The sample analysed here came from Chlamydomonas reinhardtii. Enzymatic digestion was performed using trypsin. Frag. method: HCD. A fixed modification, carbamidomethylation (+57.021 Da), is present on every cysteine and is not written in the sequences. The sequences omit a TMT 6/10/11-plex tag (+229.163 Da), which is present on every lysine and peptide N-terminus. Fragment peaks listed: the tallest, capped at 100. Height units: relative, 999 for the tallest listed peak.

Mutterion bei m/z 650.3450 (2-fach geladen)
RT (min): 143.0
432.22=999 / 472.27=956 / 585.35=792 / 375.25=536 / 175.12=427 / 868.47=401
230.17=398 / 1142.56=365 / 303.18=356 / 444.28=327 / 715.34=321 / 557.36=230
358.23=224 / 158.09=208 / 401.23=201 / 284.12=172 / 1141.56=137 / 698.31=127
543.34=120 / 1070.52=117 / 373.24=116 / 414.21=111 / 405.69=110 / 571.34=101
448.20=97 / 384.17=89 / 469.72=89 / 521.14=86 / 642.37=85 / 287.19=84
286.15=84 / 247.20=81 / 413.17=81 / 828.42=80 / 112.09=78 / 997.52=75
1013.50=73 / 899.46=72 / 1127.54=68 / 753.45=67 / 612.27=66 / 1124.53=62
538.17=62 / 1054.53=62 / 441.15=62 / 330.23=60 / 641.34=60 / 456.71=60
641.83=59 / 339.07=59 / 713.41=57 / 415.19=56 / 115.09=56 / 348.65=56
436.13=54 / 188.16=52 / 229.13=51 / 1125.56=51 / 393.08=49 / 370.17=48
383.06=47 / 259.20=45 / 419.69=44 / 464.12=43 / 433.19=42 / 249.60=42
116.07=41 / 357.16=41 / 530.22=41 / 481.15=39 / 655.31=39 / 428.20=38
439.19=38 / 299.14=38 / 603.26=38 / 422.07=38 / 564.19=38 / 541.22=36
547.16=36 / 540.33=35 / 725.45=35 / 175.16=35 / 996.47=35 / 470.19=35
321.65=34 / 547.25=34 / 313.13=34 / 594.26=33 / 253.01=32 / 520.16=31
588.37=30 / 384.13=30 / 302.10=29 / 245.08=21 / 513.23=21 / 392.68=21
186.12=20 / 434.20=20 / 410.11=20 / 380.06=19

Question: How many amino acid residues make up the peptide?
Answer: A total of 11 residues.

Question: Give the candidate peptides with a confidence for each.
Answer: GNALPADEGAR
Chance of being right: 99%
Could also be: none found

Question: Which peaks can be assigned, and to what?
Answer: 432.22 y4, 472.27 b3, 585.35 b4, 175.12 y1, 868.47 b7, 230.17 whole tag, 303.18 y3, 444.28 a3, 715.34 y7, 557.36 a4, 158.09 y1-NH3, 401.23 b2, 284.12 internal-PAD, 698.31 y7-NH3, 373.24 a2, 414.21 y4-H2O, 287.19 b1, 286.15 y3-NH3, 413.17 internal-PADE, 828.42 y8, 112.09 immonium R-NH3, 997.52 b8, 1013.50 y10, 899.46 y9, 753.45 b6, 1054.53 b9, 641.34 p-H2O++, 641.83 p-NH3++, 415.19 y4-NH3, 229.13 y2-NH3, 259.20 a1, 530.22 y5-NH3, 541.22 internal-PADEGA, 725.45 a6, 996.47 y10-NH3, 470.19 internal-PADEG, 547.25 y5, 302.10 internal-DEG, 245.08 internal-DE

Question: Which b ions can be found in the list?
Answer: b1, b2, b3, b4, b6, b7, b8 and b9.

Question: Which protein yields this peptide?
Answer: Uncharacterized protein (CHLRE_01g004200v5, A0A2K3E4Z5), residues 69 to 79.

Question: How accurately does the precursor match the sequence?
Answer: The calculated m/z is 650.3464, so the error is -2.1 ppm.